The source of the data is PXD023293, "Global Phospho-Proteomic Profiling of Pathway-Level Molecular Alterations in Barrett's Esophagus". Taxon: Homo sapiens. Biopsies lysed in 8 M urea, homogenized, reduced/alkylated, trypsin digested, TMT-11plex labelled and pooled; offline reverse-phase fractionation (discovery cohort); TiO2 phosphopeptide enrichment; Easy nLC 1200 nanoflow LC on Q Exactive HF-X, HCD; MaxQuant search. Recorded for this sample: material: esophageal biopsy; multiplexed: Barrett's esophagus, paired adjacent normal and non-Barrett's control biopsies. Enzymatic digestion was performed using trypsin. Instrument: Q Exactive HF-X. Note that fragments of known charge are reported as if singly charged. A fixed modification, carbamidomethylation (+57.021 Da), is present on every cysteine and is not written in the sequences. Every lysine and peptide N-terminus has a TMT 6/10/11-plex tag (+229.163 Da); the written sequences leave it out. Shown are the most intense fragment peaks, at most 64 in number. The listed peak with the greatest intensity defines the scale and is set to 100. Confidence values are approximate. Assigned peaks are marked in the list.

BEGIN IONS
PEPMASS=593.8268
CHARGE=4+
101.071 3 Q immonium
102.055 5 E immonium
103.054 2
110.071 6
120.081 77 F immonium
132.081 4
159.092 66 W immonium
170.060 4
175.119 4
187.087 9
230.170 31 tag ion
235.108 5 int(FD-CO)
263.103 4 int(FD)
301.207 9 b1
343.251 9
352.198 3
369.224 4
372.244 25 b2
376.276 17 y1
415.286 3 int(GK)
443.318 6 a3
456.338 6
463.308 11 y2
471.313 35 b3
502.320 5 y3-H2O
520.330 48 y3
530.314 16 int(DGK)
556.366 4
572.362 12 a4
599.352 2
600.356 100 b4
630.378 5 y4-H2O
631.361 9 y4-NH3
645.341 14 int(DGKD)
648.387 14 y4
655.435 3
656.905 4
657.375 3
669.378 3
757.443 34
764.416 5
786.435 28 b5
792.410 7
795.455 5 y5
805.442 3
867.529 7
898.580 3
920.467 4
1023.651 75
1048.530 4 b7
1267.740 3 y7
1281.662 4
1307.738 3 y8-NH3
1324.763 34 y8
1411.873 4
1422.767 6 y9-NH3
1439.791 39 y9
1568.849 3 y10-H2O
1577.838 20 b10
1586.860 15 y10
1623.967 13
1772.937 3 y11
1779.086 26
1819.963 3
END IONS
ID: AAVEWFDGKDFQGSK, probability 99%
Elemental formula: C101[13C]12H169N22[15N]3O30
Error: +0.0 ppm
Share of listed intensity explained: 73%
Cleavages seen: 13 of 14
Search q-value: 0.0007
Organism: Homo sapiens
Neutral mass: 2371.278 Da
Order not fixed by the main ion series: K9-D10